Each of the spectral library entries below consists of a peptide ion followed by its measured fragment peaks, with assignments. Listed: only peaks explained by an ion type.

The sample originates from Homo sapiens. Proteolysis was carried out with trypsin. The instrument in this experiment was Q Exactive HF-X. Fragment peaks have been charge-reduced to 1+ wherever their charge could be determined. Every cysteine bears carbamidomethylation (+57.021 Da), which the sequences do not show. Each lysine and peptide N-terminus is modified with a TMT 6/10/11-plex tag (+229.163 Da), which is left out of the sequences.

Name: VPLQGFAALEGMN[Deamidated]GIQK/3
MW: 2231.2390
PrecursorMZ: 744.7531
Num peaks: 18
102.055 8 imm. E
120.081 59 imm. F
230.170 32 cleaved tag
329.239 21 b1
376.275 34 y1
504.334 42 y2
539.375 11 b3
617.418 11 y3
667.434 31 b4
674.440 27 y4
724.456 100 b5
789.468 31 y5
843.529 14 a6
871.524 49 b6
942.561 51 b7
977.529 18 y7
1013.599 27 b8
1106.571 8 y8
Chance of being right: 99%